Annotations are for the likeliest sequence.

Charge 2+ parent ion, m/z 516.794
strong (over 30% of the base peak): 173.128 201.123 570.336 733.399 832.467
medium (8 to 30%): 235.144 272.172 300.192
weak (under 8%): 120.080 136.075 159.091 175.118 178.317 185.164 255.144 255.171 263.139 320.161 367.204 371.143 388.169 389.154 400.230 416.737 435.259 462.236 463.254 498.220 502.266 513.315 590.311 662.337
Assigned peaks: 136.075 = immonium Y | 173.128 = a2 | 175.118 = y1 | 201.123 = b2 | 235.144 = internal-VY-CO | 255.144 = y2-NH3 | 263.139 = internal-VY | 272.172 = y2 | 300.192 = b3 | 320.161 = internal-VYG | 367.204 = y6++ | 400.230 = y3 | 416.737 = y7++ | 435.259 = a4 | 462.236 = internal-YGLQ | 463.254 = b4 | 502.266 = b5-H2O | 513.315 = y4 | 570.336 = y5 | 733.399 = y6 | 832.467 = y7
Putative peptide: SIVYGLQPR
Chance of being right: 99%
Modifications: none
Elemental formula: C47H77N13O13
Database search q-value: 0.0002
Observed mass: 1031.573 Da
Order not shown by the fragments: S1-I2

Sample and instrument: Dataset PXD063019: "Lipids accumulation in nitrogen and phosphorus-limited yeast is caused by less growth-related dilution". Species listed for the study: Yarrowia lipolytica and Rhodotorula toruloides. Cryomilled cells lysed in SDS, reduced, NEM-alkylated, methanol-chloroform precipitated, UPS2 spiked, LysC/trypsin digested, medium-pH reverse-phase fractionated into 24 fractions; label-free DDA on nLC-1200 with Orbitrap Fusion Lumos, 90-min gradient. Sample details: strain: IFO0880; material: cells; method: label-free data-dependent acquisition, Orbitrap Fusion Lumos. The protease here was trypsin. How were the ions fragmented? By HCD.